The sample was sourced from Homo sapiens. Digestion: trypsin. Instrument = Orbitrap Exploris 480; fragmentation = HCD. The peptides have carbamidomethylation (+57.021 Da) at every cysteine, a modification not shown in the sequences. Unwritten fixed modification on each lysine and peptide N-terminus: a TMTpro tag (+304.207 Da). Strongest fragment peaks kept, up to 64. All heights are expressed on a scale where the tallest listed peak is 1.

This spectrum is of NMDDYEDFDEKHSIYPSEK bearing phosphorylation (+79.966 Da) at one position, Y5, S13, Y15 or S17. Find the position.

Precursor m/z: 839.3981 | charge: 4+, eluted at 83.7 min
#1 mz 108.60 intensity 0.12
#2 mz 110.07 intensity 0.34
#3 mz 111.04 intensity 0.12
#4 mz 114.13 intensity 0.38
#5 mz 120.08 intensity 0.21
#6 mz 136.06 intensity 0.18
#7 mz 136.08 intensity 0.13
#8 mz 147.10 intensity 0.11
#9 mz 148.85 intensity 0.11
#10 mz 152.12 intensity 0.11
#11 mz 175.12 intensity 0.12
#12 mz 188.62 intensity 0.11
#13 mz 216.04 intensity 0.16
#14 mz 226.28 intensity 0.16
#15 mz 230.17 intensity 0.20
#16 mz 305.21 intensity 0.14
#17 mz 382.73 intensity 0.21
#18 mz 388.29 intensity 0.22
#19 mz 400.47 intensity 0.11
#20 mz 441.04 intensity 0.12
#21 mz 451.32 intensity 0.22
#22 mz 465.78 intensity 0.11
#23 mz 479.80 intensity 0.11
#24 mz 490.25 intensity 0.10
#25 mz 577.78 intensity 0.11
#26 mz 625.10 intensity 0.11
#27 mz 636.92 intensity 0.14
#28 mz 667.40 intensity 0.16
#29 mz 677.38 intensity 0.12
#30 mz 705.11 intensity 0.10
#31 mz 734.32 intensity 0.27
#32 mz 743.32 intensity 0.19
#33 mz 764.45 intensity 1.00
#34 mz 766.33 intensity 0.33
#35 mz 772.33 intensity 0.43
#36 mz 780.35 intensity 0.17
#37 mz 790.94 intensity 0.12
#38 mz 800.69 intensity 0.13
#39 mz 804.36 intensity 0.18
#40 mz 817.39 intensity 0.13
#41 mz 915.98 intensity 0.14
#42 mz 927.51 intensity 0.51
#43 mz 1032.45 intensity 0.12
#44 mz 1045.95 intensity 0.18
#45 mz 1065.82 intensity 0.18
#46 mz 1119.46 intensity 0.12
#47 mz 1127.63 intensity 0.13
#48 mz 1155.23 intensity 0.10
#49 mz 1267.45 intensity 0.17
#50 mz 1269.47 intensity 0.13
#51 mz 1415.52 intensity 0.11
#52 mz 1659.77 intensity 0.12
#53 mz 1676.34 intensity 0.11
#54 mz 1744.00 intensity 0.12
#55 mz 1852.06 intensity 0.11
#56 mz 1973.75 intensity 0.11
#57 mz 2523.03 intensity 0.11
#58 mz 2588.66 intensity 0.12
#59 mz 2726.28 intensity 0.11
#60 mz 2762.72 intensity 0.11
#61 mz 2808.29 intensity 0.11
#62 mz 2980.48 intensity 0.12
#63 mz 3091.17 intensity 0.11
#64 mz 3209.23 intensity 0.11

When tested against b12+++ at 743.32, b11++ at 1045.95 and b7 at 1267.45, the placement at Y5 holds and the placement at S13 does not. Evidence: b12+++ at 743.32, b13+++ at 772.33 and y5 at 927.51. Fits Y5. Does not fit Y15. The signal assigned to y4 at 764.45, b13+++ at 772.33 and y5 at 927.51 is compatible with Y5 and not with S17. It is on Y5, making the peptide NMDDY[+79.9663]EDFDEKHSIYPSEK.

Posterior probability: 99%
Annotated peaks:
| m/z | ion |
|---|---|
| 110.07 | Imm-H |
| 120.08 | Imm-F |
| 136.08 | Imm-Y |
| 216.04 | Imm-Y(ph) |
| 305.21 | intact tag |
| 382.73 | y4++ |
| 451.32 | y1 |
| 667.40 | y3 |
| 677.38 | int DEK |
| 743.32 | b12+++ |
| 764.45 | y4 |
| 772.33 | b13+++ |
| 780.35 | b4 |
| 927.51 | y5 |
| 1045.95 | b11++ |
| 1127.63 | y7 |
| 1267.45 | b7 |